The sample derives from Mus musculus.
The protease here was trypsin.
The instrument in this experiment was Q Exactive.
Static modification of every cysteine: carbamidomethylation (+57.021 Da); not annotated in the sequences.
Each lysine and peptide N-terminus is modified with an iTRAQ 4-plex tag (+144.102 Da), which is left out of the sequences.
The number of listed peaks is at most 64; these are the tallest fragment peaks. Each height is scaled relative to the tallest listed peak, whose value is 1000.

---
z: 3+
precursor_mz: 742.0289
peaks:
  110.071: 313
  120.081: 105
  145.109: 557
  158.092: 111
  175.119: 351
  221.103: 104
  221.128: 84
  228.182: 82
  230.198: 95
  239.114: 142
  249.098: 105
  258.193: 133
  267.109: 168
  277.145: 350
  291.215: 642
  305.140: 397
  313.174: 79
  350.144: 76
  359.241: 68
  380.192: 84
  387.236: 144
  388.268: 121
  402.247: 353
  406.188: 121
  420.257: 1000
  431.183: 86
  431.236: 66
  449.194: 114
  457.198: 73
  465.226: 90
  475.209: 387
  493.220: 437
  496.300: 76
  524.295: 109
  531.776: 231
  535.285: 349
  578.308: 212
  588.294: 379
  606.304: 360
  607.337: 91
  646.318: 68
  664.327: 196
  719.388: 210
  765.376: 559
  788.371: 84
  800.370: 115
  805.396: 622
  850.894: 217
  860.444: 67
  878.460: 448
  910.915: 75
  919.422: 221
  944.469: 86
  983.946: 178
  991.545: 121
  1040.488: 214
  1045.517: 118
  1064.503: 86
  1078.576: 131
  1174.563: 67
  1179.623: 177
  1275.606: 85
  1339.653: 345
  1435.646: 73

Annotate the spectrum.
110.071 = immonium H, 120.081 = immonium F, 145.109 = whole tag, 158.092 = y1-NH3, 175.119 = y1, 230.198 = a1, 258.193 = b1, 313.174 = b4++, 359.241 = a2, 387.236 = b2, 431.236 = y4, 496.300 = a3, 524.295 = b3, 531.776 = y9++, 607.337 = b4-H2O, 788.371 = y7-NH3, 800.370 = y13++, 805.396 = y7, 850.894 = y14++, 910.915 = y15-NH3++, 919.422 = y15++, 944.469 = y8-NH3, 983.946 = y16++, 1045.517 = y9-NH3, 1174.563 = y10-NH3, 1275.606 = y11-NH3, 1435.646 = y12-NH3

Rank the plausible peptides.
LEHTFCTETRPYNQGAR
Match confidence: high
Not ruled out: -

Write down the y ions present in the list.
y1, y4, y7, y9, y13, y14, y15 and y16.

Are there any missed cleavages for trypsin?
No missed cleavages.